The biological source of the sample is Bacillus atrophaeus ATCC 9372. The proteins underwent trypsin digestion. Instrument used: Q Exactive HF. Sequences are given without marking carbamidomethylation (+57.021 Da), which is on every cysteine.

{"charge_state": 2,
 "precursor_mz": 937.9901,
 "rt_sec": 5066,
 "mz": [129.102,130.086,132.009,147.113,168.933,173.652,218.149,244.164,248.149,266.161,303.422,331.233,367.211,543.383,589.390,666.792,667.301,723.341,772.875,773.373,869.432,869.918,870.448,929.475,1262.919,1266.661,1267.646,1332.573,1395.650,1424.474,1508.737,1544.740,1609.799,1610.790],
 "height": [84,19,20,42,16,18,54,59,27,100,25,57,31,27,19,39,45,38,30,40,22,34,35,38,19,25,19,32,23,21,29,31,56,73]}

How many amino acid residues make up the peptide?
A total of 16 residues.

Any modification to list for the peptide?
Negative.

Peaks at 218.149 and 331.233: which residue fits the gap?
The observed gap, 113.084, agrees with the residue mass of leucine or isoleucine (L/I), 113.084.

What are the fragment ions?
y1 at 147.113; y2 at 218.149; y3 at 331.233; y5 at 543.383; y11 at 1266.661; y13 at 1508.737; y14 at 1609.799; b2 at 266.161; b3 at 367.211; b11 at 1332.573; b11^2+ at 666.792; b12^2+ at 723.341; b13 at 1544.740; b13^2+ at 772.875; y1-H2O at 129.102; y1-NH3 at 130.086; b2-H2O at 248.149; precursor-NH3^2+ at 929.475; b13^2+ isotope at 773.373; y14 isotope at 1610.790

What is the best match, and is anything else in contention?
HKTLEECFATDLVLAK
ID confidence: near certain, 99%

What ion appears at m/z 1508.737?
The signal at m/z 1508.737 is annotated y13: the last 13 residues (LEECFATDLVLAK), charge 1+.